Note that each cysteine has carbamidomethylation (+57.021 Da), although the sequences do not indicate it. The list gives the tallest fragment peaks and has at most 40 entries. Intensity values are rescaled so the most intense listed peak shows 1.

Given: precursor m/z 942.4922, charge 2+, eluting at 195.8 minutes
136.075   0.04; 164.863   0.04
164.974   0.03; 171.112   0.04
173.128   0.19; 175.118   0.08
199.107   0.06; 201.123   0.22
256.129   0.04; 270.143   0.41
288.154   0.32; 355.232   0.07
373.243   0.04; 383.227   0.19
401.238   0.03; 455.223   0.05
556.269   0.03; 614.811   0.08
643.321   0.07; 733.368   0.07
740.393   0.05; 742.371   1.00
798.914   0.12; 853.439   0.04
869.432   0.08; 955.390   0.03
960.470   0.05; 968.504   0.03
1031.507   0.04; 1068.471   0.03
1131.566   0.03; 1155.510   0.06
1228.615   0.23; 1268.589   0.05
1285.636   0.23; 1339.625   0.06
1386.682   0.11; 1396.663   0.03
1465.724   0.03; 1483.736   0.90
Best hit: unidentified
Precursor neutral mass: 1882.970 Da

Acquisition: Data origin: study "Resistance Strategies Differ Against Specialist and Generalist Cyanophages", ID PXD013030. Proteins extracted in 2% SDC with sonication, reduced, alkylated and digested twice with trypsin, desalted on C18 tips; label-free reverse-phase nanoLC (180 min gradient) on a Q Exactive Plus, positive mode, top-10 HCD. Enzyme used for proteolysis: trypsin. Dissociation method: HCD.